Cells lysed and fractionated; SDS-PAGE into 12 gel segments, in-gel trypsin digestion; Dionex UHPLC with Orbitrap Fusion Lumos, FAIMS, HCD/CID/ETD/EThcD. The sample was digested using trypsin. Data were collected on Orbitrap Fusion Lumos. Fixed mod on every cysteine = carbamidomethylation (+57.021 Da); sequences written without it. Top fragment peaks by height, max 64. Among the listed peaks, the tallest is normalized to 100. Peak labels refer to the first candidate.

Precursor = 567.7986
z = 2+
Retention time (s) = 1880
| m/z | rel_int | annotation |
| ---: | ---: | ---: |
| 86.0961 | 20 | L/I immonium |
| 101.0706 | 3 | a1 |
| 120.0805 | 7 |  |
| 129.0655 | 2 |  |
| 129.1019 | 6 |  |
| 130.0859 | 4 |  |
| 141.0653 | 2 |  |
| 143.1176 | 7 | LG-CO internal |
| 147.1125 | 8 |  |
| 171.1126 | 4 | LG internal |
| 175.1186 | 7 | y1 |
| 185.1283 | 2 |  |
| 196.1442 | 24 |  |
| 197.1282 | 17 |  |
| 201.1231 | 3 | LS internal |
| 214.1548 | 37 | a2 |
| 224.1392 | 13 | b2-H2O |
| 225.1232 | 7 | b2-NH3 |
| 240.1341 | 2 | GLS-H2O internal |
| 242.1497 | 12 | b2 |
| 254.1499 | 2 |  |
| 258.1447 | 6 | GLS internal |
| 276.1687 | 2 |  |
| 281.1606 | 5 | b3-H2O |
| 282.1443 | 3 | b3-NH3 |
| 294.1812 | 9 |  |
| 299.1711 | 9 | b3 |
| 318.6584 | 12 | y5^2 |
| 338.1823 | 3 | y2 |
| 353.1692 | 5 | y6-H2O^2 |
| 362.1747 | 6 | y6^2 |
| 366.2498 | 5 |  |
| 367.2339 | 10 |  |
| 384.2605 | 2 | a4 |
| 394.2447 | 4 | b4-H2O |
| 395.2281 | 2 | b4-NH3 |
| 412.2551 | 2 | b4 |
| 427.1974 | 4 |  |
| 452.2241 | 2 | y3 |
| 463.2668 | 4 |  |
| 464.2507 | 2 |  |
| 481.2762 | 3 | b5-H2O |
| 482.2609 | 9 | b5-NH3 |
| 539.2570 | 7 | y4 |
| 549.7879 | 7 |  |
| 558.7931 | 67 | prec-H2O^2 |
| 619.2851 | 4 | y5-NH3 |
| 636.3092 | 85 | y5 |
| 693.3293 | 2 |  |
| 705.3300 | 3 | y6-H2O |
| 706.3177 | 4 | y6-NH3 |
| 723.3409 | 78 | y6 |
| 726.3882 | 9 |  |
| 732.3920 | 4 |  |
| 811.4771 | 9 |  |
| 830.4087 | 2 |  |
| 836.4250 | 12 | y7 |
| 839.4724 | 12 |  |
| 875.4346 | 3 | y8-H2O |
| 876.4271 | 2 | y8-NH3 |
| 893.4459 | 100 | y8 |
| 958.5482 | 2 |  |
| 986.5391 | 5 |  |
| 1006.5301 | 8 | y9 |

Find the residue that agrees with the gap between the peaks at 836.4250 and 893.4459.
The distance between the peaks is 57.0209, which fits the residue mass of glycine (G), 57.0215.

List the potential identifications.
* QLGLSPSNYR: 99%

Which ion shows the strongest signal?
m/z: 893.4459 | Ion: y8 | Description: the last 8 residues (GLSPSNYR), charge 1+

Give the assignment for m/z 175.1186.
The signal at m/z 175.1186 is annotated y1: the last residue (R), charge 1+.